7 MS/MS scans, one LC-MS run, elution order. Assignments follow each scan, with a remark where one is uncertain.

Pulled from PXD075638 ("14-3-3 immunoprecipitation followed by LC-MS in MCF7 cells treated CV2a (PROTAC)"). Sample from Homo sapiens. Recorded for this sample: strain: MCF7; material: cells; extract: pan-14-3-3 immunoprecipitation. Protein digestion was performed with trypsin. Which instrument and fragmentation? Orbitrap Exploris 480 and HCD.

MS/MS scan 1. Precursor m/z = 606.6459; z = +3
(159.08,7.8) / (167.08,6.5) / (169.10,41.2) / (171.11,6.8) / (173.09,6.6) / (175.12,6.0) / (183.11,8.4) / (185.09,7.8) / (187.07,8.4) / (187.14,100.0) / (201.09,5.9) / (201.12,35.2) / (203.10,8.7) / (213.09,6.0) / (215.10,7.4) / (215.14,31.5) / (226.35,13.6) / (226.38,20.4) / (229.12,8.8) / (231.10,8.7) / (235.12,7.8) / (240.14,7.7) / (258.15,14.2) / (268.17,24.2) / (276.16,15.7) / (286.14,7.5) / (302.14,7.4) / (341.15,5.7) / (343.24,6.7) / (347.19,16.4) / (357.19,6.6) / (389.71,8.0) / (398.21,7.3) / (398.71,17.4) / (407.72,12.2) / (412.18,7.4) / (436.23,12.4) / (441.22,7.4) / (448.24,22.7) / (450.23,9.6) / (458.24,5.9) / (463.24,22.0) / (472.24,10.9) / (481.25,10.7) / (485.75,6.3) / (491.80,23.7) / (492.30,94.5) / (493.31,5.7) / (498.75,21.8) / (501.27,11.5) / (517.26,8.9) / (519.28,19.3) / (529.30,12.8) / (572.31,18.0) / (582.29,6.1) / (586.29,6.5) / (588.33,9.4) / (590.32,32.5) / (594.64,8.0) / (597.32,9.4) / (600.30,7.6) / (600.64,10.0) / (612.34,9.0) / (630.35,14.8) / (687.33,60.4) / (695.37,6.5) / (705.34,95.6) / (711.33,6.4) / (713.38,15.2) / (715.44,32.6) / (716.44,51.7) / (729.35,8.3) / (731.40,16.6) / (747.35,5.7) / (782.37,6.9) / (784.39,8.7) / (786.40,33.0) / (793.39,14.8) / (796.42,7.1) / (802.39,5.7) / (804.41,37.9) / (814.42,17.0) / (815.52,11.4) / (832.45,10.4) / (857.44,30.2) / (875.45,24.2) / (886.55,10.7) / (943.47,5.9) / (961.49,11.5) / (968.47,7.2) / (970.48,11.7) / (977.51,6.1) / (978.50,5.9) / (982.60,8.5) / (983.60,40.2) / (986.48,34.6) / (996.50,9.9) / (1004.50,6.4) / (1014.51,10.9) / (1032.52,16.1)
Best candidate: TLKGETTTEAVD(-h2o)AATAEK
Estimated confidence: 0.50
Next best: TLKGETTTE(-h2o)AVDAATAEK 0.15; TLKGETTT(-h2o)EAVDAATAEK 0.10; TLKGETT(-h2o)TEAVDAATAEK 0.05; something unlisted 0.20
The site of the modification is ambiguous.
What each peak is, assuming the first: int. GE-CO 159.08; int. AV 171.11; int. AT 173.09; int. TT-H2O 185.09; int. GE 187.07; a2 187.14; int. EA 201.09; int. TT 203.10; int. ET-H2O 213.09; b2 215.14; int. ET 231.10; y2-H2O 258.15; y2 276.16; int. TEA 302.14; int. D(-h2o)AAT 341.15; b3 343.24; y3 347.19; b7-H2O 2+ 357.19; b8-H2O 2+ 407.72; y4 448.24; b9-H2O 2+ 472.24; b9 2+ 481.25; y5-H2O 501.27; y5 519.28; b5 529.30; y6-H2O 572.31; y6 590.32; parent-H2O 3+ 600.64; b6-H2O 612.34; b6 630.35; y7 687.33; b7-H2O 713.38; y15-H2O 2+ 729.35; b7 731.40; y8 786.40; y16-H2O 2+ 793.39; y16 2+ 802.39; b8 832.45; y9 857.44; b9-H2O 943.47; b9 961.49; y10-H2O 968.47; y10 986.48; b10-H2O 1014.51; b10 1032.52

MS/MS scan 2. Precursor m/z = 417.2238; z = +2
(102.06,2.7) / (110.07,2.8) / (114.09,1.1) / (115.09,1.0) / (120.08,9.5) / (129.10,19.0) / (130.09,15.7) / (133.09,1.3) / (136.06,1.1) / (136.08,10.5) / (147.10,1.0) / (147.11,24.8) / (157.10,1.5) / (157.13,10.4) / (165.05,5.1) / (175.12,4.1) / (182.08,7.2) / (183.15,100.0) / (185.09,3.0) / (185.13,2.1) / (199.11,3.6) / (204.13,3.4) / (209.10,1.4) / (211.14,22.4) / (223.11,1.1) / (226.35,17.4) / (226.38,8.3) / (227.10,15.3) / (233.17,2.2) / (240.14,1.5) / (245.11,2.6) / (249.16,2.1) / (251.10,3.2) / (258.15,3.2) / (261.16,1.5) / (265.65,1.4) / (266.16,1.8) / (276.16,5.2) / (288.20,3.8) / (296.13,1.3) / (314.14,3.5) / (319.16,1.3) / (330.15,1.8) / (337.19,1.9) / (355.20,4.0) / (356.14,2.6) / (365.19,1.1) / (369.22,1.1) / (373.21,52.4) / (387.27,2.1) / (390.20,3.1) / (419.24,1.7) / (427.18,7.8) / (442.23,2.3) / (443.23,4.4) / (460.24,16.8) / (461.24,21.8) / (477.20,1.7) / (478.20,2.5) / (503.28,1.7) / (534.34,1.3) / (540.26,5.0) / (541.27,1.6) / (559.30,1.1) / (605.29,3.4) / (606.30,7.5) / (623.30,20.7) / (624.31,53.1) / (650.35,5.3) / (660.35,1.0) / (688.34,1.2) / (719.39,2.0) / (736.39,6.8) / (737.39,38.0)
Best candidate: PIYSPEK
Estimated confidence: 0.99
What each peak is: imm(E) 102.06; y1-H2O 129.10; y1-NH3 130.09; imm(Y) 136.08; y1 147.11; int. SP-CO 157.10; a2 183.15; int. SP 185.09; int. PE-CO 199.11; b2 211.14; int. YS-CO 223.11; int. PE 227.10; int. YS 251.10; y2-H2O 258.15; y2 276.16; int. SPE-H2O 296.13; int. SPE 314.14; y3-H2O 355.20; y3 373.21; y4-H2O 442.23; b4-H2O 443.23; y4 460.24; b4 461.24; y5-H2O 605.29; y5 623.30; y6 736.39

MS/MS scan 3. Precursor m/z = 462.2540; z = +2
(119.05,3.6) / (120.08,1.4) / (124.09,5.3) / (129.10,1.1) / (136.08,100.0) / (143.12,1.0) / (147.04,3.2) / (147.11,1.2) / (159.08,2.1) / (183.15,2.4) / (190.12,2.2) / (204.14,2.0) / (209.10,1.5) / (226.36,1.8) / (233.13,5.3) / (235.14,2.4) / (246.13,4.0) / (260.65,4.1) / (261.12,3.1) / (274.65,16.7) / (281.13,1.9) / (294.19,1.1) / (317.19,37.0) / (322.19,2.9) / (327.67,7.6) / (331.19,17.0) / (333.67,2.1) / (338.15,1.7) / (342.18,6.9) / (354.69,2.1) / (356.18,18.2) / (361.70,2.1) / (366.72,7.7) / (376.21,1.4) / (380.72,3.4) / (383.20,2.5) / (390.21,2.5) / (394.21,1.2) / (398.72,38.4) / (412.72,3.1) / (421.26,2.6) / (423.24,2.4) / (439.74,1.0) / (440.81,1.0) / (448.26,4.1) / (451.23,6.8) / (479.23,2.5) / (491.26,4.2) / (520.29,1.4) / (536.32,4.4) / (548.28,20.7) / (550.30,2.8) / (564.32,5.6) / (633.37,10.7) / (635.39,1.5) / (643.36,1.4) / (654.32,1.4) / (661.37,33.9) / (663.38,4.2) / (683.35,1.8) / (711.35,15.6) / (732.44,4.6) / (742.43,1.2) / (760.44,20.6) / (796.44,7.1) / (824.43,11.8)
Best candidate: YPVLFQ(deam)R
Estimated confidence: 0.55
Next best: something unlisted 0.45
What each peak is: imm(F) 120.08; imm(Y) 136.08; a2 233.13; b2 261.12; b3-H2O 342.18; y6 2+ 380.72; y3 451.23; y4 564.32; y5 663.38; y6 760.44

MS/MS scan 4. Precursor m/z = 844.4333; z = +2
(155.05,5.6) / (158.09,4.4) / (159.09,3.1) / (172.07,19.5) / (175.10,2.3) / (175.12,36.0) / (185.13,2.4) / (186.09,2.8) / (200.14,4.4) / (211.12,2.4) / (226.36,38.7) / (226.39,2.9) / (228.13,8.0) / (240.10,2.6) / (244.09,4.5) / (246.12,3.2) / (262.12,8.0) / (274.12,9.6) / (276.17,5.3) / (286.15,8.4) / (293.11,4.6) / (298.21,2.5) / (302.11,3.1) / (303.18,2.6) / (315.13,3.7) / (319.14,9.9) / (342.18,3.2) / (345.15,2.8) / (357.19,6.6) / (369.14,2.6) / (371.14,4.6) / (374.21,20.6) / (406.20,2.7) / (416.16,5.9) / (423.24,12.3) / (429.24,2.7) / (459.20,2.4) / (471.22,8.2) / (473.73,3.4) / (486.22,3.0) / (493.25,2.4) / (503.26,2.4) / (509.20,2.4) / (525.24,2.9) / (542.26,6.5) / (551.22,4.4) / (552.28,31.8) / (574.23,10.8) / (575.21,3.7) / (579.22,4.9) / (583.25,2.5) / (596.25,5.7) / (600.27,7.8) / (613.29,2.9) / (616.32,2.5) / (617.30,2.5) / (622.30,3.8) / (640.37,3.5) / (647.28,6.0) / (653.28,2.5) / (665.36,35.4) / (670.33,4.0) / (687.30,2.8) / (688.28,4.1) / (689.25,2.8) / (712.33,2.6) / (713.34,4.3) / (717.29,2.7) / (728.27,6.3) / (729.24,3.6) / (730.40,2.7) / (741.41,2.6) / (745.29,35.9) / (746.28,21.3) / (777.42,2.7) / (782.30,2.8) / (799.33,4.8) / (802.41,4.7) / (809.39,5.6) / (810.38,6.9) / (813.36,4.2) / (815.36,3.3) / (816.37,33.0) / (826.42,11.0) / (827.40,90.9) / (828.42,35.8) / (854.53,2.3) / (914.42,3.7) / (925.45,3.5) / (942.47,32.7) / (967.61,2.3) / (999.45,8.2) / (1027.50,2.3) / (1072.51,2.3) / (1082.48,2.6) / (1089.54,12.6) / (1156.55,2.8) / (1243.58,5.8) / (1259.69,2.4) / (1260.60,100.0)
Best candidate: ALLFSELVQHC(cam)QSR
Estimated confidence: 0.60
Next best: something unlisted 0.40
What each peak is: y1-NH3 158.09; y1 175.12; b2 185.13; b3 298.21; y10-H2O 2+ 613.29; y10 2+ 622.30; y5 687.30; y6 815.36; y7 914.42; y8 1027.50; y9 1156.55; y10 1243.58

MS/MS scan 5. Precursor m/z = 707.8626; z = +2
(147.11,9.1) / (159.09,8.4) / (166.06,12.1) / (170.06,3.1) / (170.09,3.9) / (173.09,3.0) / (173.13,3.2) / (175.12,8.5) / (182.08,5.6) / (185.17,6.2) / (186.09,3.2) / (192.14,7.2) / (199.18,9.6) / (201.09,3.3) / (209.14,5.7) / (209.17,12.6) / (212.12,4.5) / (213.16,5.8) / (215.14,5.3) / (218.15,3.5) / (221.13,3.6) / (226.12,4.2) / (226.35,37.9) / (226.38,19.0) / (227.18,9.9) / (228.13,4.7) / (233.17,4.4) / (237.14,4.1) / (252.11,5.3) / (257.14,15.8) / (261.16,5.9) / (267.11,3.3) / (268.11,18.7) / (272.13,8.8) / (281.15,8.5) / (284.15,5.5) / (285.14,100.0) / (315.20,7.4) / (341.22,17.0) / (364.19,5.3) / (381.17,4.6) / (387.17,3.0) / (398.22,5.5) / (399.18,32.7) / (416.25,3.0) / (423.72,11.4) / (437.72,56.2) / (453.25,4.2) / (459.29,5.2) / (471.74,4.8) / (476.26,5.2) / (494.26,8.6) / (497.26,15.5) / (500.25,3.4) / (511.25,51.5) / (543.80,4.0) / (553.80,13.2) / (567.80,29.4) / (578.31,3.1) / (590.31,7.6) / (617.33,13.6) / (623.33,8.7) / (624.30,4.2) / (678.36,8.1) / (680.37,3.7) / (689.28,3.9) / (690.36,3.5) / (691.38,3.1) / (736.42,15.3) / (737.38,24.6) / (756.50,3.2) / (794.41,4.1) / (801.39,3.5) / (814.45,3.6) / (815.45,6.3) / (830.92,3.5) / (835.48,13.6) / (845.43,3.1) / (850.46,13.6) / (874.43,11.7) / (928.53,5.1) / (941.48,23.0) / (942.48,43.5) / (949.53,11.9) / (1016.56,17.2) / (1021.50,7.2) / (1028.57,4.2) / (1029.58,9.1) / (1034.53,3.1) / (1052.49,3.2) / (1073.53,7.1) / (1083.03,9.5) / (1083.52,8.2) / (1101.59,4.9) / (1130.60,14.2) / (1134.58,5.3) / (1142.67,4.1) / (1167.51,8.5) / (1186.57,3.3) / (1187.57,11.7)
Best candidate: FHNPQIHFLVY
Estimated confidence: 0.90
What each peak is: y1 182.08; a2 257.14; y2 281.15; b2 285.14; b3-H2O 381.17; int. IHF 398.22; b3 399.18; b7 2+ 437.72; int. NPQI 453.25; int. PQIH 476.26; b8 2+ 511.25; b9 2+ 567.80; b10 2+ 617.33; int. PQIHF 623.33; y5 678.36; int. PQIHFL 736.42; b6 737.38; b7 874.43; y8 1016.56; b8 1021.50; y9 1130.60; b9 1134.58

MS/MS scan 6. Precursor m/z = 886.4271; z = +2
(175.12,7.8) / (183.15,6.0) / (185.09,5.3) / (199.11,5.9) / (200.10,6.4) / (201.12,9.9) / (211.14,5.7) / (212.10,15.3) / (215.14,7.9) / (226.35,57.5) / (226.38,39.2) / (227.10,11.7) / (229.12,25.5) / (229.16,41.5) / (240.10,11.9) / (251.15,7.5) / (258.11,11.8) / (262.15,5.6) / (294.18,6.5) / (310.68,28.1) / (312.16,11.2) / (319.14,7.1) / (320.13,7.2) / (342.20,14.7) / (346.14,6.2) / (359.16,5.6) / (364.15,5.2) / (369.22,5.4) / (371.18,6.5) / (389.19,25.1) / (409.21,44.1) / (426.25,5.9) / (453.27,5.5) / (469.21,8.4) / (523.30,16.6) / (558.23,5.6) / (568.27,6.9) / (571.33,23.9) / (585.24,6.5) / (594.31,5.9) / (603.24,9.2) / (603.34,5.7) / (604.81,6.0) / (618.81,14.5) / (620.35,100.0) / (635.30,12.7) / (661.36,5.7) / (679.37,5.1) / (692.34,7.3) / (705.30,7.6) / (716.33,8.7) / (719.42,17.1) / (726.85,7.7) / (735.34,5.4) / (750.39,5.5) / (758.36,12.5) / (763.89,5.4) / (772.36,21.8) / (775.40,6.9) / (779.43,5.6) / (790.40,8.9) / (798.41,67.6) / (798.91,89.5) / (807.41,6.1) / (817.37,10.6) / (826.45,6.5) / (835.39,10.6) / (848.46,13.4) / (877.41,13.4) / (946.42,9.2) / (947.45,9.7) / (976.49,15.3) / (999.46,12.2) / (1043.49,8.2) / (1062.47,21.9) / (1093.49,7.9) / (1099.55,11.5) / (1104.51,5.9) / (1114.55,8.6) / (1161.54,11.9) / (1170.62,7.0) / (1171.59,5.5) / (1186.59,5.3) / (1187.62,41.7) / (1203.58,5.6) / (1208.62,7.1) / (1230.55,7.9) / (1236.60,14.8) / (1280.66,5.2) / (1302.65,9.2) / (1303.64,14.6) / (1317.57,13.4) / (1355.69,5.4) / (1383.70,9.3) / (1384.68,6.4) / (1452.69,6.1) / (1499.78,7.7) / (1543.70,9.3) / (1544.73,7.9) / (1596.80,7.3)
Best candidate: VELLSHFGSEHFC(cam)PL
Estimated confidence: 0.99
What each peak is: a2 201.12; y2-H2O 211.14; b2 229.12; y2 229.16; b3 342.20; y3 389.19; b11 2+ 618.81; b6-H2O 661.36; b6 679.37; b12 2+ 692.34; b13 2+ 772.36; b7 826.45; parent-H2O 2+ 877.41; y8 946.42; y9 1093.49; b10 1099.55; a11 1208.62; y10 1230.55; b11 1236.60; y11 1317.57; b13 1543.70

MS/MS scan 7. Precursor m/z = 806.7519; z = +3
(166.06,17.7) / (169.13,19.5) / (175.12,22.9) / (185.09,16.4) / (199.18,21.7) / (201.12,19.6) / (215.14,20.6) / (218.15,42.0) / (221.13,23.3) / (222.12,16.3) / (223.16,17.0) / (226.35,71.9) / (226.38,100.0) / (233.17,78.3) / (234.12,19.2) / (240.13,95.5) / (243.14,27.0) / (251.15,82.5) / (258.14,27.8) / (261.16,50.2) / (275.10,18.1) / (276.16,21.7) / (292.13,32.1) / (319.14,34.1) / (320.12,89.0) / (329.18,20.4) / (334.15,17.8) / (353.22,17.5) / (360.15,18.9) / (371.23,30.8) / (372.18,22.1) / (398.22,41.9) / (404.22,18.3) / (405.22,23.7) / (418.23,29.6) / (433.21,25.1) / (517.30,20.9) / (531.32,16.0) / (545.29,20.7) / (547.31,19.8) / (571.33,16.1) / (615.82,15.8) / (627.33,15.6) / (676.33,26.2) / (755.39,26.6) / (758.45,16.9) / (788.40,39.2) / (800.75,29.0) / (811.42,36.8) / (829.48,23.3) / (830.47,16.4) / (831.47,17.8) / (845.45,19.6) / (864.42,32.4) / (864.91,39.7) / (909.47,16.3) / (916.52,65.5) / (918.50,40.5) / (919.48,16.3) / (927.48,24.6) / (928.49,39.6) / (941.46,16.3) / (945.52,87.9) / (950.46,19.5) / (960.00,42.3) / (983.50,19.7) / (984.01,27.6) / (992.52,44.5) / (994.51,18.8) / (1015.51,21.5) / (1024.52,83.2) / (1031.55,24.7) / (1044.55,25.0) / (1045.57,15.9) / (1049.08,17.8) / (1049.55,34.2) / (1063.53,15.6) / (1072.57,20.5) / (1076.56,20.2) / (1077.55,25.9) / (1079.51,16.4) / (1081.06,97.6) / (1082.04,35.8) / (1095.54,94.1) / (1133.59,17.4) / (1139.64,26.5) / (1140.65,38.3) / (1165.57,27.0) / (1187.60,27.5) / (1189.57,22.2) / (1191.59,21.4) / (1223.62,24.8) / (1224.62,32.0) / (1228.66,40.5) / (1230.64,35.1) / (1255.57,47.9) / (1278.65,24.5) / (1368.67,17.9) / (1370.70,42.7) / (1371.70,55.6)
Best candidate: EKIETELRDIC(cam)N(deam)DVLSLLEK
Estimated confidence: 0.90
What each peak is: b2-H2O 240.13; b2 258.14; y2 276.16; b3-H2O 353.22; b3 371.23; y13 2+ 788.40; parent-H2O 3+ 800.75; y15 2+ 909.47; y8 916.52; b16-NH3 2+ 950.46; y16 2+ 960.00; b17 2+ 1015.51; y17 2+ 1024.52; y9 1031.55; b18-NH3 2+ 1063.53; y18 2+ 1081.06; y10 1191.59